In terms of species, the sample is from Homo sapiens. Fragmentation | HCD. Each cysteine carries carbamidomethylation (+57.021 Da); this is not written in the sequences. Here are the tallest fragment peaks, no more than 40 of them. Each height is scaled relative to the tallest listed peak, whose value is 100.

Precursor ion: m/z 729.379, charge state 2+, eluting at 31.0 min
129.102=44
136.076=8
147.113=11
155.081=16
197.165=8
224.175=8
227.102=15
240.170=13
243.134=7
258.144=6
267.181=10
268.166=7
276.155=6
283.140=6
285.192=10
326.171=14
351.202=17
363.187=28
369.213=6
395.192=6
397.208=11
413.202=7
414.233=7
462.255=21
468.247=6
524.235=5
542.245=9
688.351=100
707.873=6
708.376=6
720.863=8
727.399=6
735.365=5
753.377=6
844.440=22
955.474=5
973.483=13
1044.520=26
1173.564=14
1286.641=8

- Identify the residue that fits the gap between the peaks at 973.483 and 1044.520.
  The gap is 71.037, which matches alanine (A), residue mass 71.037.

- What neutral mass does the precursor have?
  1456.743 Da, obtained as 2 × (m/z − 1.00728).

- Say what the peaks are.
  y6 688.351
y1-H2O 129.102
y3 363.187
y10 1044.520
y8 844.440
y4 462.255
int(PE) 227.102
y11 1173.564
int(VPE) 326.171
y9 973.483
b3-NH3 397.208
y1 147.113
b2-H2O 267.181
b2 285.192
int(PEVSE) 542.245
y12 1286.641
prec-NH3(2+) 720.863
b3 414.233
int(PEVS) 413.202
b2-NH3 268.166
int(LE) 243.134
y2-H2O 258.144
b7-NH3 753.377
b4-NH3 468.247
y2 276.155
y9-H2O 955.474

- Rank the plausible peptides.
  1. (+43.01)-KLEAEGVPEVSEK, 0.99

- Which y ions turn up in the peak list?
  y1, y2, y3, y4, y6, y8, y9, y10, y11 and y12.

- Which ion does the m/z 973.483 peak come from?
  Assignment for m/z 973.483: y9, i.e. the last 9 residues (EGVPEVSEK), charge 1+.

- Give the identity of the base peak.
  The peak at m/z 688.351 is the ion y6, which here means the last 6 residues (PEVSEK), charge 1+.

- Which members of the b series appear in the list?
  b2 and b3.